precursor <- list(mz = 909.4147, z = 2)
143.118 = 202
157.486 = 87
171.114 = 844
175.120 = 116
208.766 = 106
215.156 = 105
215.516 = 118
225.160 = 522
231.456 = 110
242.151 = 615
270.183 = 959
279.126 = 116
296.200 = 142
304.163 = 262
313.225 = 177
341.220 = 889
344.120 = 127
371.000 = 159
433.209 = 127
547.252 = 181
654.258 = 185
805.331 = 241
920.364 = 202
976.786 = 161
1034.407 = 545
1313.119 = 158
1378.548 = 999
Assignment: VAVAVSQENDEENEER (confidence 0.99)
PTMs: none; Elemental formula: C72H116N22O33; Matched intensity: 75%; Backbone bonds with an ion: 11 of 15; Source protein: Peptidylprolyl isomerase domain and WD repeat-containing protein 1 (PPWD1, Q96BP3); Precursor neutral mass: 1816.815 Da; Stretches of unproven order: V1-A2, S6-E8
Peak assignments: 143.12 a2 | 171.11 b2 | 175.12 y1 | 242.15 internal AVA | 270.18 b3 | 304.16 y2 | 313.23 a4 | 341.22 b4 | 433.21 y3 | 547.25 y4 | 805.33 y6 | 920.36 y7 | 1034.41 y8 | 1378.55 y11

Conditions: The specimen is from Homo sapiens. The method of fragmentation was HCD.